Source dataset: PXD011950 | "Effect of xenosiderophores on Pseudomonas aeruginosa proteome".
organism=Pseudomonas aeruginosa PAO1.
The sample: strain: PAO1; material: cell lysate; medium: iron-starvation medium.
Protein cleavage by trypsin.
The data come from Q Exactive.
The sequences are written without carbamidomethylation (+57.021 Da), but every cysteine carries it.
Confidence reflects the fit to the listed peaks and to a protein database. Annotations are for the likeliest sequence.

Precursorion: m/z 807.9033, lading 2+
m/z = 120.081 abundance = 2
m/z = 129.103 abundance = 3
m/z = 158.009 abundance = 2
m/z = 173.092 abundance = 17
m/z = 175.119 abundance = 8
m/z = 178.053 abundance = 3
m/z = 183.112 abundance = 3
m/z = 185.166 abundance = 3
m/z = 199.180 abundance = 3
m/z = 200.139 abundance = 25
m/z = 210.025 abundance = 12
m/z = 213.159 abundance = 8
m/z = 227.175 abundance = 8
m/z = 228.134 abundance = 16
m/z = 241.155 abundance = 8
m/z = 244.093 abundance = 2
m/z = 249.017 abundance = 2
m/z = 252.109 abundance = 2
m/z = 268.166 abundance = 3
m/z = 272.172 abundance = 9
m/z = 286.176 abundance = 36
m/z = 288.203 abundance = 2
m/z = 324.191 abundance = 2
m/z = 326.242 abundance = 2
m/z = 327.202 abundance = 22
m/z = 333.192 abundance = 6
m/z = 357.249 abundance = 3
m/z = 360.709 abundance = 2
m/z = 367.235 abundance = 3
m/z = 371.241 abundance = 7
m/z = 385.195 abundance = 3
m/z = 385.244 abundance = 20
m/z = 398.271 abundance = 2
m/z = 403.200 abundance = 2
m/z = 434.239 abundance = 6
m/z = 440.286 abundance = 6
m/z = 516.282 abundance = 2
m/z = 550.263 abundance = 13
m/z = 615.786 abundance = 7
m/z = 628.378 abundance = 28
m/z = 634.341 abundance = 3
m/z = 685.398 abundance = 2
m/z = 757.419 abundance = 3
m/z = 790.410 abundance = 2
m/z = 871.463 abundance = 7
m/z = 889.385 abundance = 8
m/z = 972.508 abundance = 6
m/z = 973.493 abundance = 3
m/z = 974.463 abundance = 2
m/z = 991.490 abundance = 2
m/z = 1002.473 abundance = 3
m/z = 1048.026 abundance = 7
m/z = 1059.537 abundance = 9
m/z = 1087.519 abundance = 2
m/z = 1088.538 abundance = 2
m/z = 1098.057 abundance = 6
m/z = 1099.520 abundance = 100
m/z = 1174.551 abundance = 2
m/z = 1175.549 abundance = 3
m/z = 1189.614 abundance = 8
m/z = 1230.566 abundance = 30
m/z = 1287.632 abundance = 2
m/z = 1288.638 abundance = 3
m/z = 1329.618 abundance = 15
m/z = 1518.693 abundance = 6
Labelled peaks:
175.119 y1 +R
272.172 y2 +P
371.241 y3 +V
889.385 y7
1002.473 y8 +I
1099.520 y9 +P
550.263 y9++
1230.566 y10 +M
615.786 y10++
1329.618 y11 +V
173.092 b2 +TA
286.176 b3 +I
385.244 b4 +V
516.282 b5 +M
268.166 b3-H2O
367.235 b4-H2O
357.249 a4
185.166 int IV-CO
213.159 int IV
244.093 int NE
Top hit: TAIVMPICNEDVPR
Certainty: very strong
Bonds covered: 9 of 13
Protein match: Glucans biosynthesis glucosyltransferase H (opgH, Q9HUA6)
Residues: 247-260
Taxon: Pseudomonas aeruginosa
Neutral mass: 1613.792 Da
Order not fixed by the main ion series: T1-A2, C8-D11
Probably mixed in: NLVIIGGHVTDNESTNEPSGVIR/3 at m/z 807.75, with b2 228.134, y2 288.203, b3 327.202, b4 440.286, y6 628.378, y7 757.419, y8 871.463, y9 972.508, y10 1059.537